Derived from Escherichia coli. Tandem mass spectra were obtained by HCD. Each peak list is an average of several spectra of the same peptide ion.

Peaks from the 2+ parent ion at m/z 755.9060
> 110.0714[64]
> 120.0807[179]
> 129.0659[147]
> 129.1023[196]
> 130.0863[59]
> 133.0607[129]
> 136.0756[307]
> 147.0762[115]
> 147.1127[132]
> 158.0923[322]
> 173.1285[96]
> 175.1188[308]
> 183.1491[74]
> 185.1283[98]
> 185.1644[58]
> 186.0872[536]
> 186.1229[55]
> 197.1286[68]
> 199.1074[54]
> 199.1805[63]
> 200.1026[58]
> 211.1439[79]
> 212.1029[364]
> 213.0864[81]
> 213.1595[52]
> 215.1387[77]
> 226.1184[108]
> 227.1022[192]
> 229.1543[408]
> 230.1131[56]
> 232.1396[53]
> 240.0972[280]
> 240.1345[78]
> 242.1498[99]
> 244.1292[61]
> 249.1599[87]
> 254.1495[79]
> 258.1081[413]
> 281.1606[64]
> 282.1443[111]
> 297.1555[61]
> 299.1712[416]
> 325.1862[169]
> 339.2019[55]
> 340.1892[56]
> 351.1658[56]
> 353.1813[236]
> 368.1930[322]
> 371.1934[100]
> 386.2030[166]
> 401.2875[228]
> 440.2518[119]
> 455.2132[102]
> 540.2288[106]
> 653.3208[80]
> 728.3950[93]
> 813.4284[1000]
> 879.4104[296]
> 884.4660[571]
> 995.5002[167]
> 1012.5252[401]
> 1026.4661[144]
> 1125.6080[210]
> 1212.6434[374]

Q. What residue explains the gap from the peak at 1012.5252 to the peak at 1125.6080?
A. The gap is 113.0828, which matches leucine or isoleucine (L/I), residue mass 113.0841.

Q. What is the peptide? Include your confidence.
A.
1) NALSLQAPCPDIIR (99%)

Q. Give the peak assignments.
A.
158.0923 a2
175.1188 y1
185.1283 int AL
186.0872 b2
200.1026 int QA
213.0864 int PD
242.1498 int LQ
281.1606 b3-H2O
282.1443 b3-NH3
297.1555 int QAP
299.1712 b3
368.1930 b4-H2O
386.2030 b4
401.2875 y3
813.4284 y7
884.4660 y8
995.5002 b10
1012.5252 y9
1125.6080 y10
1212.6434 y11

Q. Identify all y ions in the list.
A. y1, y3, y7, y8, y9, y10 and y11.

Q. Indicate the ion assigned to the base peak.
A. What appears at m/z 813.4284 is y7, namely the last 7 residues (PCPDIIR), charge 1+.

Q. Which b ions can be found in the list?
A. b2, b3, b4 and b10.